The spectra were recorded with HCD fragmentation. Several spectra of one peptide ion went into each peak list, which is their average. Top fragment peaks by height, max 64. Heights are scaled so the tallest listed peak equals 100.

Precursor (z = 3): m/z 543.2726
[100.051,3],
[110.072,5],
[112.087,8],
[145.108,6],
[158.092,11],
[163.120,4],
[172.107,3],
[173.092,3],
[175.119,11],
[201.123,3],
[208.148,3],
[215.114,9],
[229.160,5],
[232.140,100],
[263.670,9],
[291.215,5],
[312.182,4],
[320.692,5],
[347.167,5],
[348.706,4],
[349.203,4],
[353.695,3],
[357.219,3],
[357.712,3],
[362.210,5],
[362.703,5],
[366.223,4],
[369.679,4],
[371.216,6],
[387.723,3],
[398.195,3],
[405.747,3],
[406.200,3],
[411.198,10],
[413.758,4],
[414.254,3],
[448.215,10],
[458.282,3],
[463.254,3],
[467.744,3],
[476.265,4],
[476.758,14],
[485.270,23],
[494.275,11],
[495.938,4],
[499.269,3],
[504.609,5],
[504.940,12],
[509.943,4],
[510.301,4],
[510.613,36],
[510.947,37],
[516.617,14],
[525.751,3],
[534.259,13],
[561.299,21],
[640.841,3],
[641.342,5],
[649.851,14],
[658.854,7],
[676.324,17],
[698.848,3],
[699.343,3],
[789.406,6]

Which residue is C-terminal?
Arginine, R.

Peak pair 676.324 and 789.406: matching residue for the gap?
The match is leucine or isoleucine (L/I): gap 113.082, residue mass 113.084.

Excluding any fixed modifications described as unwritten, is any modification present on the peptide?
Yes. Modification list: an iTRAQ 4-plex tag on the N-terminus and phosphorylation on S3.

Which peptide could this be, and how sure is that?
1. [iTRAQ4plex]-RRS[Phospho]NTLDITDGR 0.98

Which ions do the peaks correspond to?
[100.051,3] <none>,
[110.072,5] <none>,
[112.087,8] <imm R-NH3>,
[145.108,6] <tag ion>,
[158.092,11] <y1-NH3>,
[163.120,4] <none>,
[172.107,3] <none>,
[173.092,3] <none>,
[175.119,11] <y1>,
[201.123,3] <none>,
[208.148,3] <none>,
[215.114,9] <y2-NH3>,
[229.160,5] <b2++>,
[232.140,100] <y2>,
[263.670,9] <b3-H3PO4++>,
[291.215,5] <none>,
[312.182,4] <none>,
[320.692,5] <b4-H3PO4++>,
[347.167,5] <y3>,
[348.706,4] <none>,
[349.203,4] <none>,
[353.695,3] <none>,
[357.219,3] <none>,
[357.712,3] <none>,
[362.210,5] <none>,
[362.703,5] <none>,
[366.223,4] <none>,
[369.679,4] <b4++>,
[371.216,6] <b5-H3PO4++>,
[387.723,3] <none>,
[398.195,3] <none>,
[405.747,3] <none>,
[406.200,3] <none>,
[411.198,10] <b5-H2O++>,
[413.758,4] <none>,
[414.254,3] <none>,
[448.215,10] <y4>,
[458.282,3] <none>,
[463.254,3] <none>,
[467.744,3] <b6-H2O++>,
[476.265,4] <none>,
[476.758,14] <none>,
[485.270,23] <b7-H3PO4++>,
[494.275,11] <none>,
[495.938,4] <none>,
[499.269,3] <none>,
[504.609,5] <none>,
[504.940,12] <none>,
[509.943,4] <none>,
[510.301,4] <none>,
[510.613,36] <prec-H3PO4+++>,
[510.947,37] <prec-H3PO4+++ iso1>,
[516.617,14] <none>,
[525.751,3] <b7-NH3++>,
[534.259,13] <b7++>,
[561.299,21] <y5>,
[640.841,3] <none>,
[641.342,5] <none>,
[649.851,14] <b10-H3PO4++>,
[658.854,7] <none>,
[676.324,17] <y6>,
[698.848,3] <none>,
[699.343,3] <none>,
[789.406,6] <y7>

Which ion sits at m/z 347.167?
The ion y3 gives the peak at m/z 347.167; it corresponds to the last 3 residues (DGR), charge 1+.

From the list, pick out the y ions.
y1, y2, y3, y4, y5, y6 and y7.

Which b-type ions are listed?
b2, b4 and b7.